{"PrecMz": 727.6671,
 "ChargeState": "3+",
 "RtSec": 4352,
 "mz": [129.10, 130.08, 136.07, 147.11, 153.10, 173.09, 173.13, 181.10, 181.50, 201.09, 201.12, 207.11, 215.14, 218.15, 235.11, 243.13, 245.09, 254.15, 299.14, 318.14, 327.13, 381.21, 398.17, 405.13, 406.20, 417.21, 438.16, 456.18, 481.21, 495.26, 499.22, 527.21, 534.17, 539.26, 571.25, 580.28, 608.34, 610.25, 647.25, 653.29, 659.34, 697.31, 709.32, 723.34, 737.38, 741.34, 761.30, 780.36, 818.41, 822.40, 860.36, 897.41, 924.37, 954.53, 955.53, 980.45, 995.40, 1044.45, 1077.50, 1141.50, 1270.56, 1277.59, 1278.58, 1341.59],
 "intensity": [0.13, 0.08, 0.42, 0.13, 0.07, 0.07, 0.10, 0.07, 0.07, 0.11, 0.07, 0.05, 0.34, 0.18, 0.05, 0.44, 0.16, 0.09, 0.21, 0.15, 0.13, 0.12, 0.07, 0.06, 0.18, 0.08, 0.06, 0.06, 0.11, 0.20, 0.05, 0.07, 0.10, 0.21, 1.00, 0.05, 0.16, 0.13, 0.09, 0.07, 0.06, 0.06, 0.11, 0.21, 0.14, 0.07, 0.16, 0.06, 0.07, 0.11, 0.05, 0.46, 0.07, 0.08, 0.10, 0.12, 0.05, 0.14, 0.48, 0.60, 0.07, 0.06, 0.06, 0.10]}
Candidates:
1) IEYYATVAEPM(+15.99)C(+57.02)ELNYAK [99%]
Modifications: oxidation on M11 and carbamidomethylation on C12
Formula: C97H145N21O32S2
Share of listed intensity explained: 81%
Cleavages seen: 14 of 17
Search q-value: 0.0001
Source protein: peptidylprolyl isomerase (KIW84_071420, A0A9D4ZT47)
Protein positions: 72-89
Assigned peaks: 147.11 [y1] | 218.15 [y2] | 381.21 [y3] | 495.26 [y4] | 608.34 [y5] | 737.38 [y6] | 897.41 [y7] | 1044.45 [y8] | 1141.50 [y9] | 571.25 [y9^2+] | 1270.56 [y10] | 1341.59 [y11] | 243.13 [b2] | 406.20 [b3] | 741.34 [b6] | 129.10 [y1-H2O] | 130.08 [y1-NH3] | 201.12 [y2-NH3] | 980.45 [y8-CH4SO] | 1077.50 [y9-CH4SO] | 539.26 [y9-CH4SO^2+] | 1277.59 [y11-CH4SO] | 723.34 [b6-H2O] | 822.40 [b7-H2O] | 215.14 [a2] | 173.09 [internal AT] | 201.09 [internal AE] | 207.11 [internal YA-CO] | 235.11 [internal YA] | 245.09 [internal PM(+15.99)] | 299.14 [internal YY-CO] | 327.13 [internal YY] | 398.17 [internal YYA] | 405.13 [internal PM(+15.99)C(+57.02)] | 438.16 [internal EYY-H2O] | 456.18 [internal EYY] | 499.22 [internal YYAT] | 527.21 [internal EYYA] | 534.17 [internal EPM(+15.99)C(+57.02)] | 647.25 [internal PM(+15.99)C(+57.02)EL] | 761.30 [internal PM(+15.99)C(+57.02)ELN] | 136.07 [imm Y]

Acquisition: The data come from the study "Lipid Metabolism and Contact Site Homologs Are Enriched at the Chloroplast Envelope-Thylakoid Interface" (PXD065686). Species sampled: Lathyrus oleraceus. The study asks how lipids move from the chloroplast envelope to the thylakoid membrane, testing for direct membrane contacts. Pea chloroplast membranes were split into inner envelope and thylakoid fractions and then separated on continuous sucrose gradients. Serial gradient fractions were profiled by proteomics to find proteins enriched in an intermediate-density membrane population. Protease for the digest: trypsin. Which instrument? Orbitrap Eclipse.